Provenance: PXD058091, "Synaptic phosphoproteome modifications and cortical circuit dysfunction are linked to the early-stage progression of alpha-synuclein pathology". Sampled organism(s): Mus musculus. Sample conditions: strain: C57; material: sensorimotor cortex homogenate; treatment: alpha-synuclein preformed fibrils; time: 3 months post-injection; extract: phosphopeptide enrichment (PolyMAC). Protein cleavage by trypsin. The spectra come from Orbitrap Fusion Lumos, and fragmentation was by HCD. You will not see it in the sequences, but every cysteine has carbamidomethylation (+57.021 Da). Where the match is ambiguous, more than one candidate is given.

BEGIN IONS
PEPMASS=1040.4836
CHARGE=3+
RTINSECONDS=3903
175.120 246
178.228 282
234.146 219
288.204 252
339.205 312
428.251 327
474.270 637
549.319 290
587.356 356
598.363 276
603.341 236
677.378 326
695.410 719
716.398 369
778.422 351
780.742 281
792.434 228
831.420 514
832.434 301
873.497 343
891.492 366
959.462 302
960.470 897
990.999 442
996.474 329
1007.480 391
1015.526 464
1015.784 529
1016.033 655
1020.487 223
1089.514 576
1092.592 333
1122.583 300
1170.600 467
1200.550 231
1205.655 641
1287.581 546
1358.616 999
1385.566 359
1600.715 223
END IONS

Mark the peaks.
y1 (175.120), y2 (288.204), y4 (474.270), y5 (587.356), y6 (716.398), y7 (831.420), y8 (960.470), y9 (1089.514), y11 (1385.566), b5 (549.319), b6 (677.378), b7 (778.422), b10 (1092.592), b11 (1205.655), b11^2+ (603.341), b15^2+ (832.434), y10-H2O (1200.550), y11-H3PO4 (1287.581), y12-H3PO4 (1358.616), y14-H3PO4 (1600.715), b8-H2O (873.497), internal ISNL (428.251)

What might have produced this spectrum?
AVQHLQTISNLSENQAS(+79.97)EEEDELGELR
Chance of being right: 99%
Close rivals: none close

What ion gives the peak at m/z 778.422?
The ion b7 accounts for m/z 778.422: the first 7 residues (AVQHLQT), charge 1+.

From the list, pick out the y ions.
y1, y2, y4, y5, y6, y7, y8, y9 and y11.

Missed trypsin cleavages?
The peptide contains none.